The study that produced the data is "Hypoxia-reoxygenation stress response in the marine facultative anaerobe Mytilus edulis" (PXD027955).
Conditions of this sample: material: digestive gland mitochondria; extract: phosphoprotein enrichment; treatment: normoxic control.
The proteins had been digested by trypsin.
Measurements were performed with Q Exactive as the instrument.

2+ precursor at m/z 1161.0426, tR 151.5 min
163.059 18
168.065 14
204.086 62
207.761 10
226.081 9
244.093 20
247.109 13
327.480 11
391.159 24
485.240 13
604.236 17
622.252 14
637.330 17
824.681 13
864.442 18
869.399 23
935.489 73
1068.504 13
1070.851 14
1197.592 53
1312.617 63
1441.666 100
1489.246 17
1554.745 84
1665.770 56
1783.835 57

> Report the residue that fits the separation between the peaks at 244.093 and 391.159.
The step is 147.066; phenylalanine (F) has residue mass 147.068 and matches it.

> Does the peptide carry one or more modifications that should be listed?
No, none.

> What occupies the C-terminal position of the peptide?
Arginine, R.

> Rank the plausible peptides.
QDFFTQLEDFDANIGEIYR
Estimated confidence: secure, 99%

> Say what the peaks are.
637.330 [y5], 864.442 [y7], 935.489 [y8], 1197.592 [y10], 1312.617 [y11], 1441.666 [y12], 1554.745 [y13], 1783.835 [y15], 244.093 [b2], 391.159 [b3], 1665.770 [y14-NH3], 226.081 [b2-H2O], 622.252 [b5-NH3]

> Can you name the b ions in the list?
b2 and b3.